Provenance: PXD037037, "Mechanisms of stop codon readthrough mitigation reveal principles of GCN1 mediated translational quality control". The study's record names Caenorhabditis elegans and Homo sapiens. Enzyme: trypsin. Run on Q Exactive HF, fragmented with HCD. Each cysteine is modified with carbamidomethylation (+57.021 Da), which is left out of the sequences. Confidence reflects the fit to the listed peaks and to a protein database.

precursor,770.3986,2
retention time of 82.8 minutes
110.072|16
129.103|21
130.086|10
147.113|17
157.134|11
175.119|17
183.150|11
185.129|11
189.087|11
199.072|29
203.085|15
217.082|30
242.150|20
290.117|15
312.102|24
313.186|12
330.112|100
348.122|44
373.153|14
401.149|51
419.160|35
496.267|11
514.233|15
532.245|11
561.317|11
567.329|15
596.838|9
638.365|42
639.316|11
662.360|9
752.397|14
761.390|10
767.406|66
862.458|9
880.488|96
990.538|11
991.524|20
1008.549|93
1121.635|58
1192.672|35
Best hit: ESMALQLEATYRK
Confidence: confident
Modified residues: none | Formula: C66H110N18O22S | Theoretical neutral mass: 1538.7763 Da | Mass error: +4.1 ppm | Matched intensity: 89% | Cleavages seen: 9 of 12 | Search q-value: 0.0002 | Observed mass: 1538.783 Da | Order taken from the database: E1-S2, T10-R12
Fragment annotation: b3-H2O (330.112); y7 (880.488); y8 (1008.549); y6 (767.406); y9 (1121.635); b4-H2O (401.149); b3 (348.122); y5 (638.365); b4 (419.160); y10 (1192.672); b2 (217.082); b2-H2O (199.072); y1-H2O (129.103); y8-NH3 (991.524); int LQ (242.150); y1 (147.113); y4 (567.329); b5-H2O (514.233); int SMA (290.117); int MA (203.085); int ALQ (313.186); y9++ (561.317); int AL (185.129); int AL-CO (157.134); a2 (189.087); y8-NH3++ (496.267); b5 (532.245); y8-H2O (990.538); y1-NH3 (130.086); p-H2O++ (761.390); y10++ (596.838); y11++ (662.360)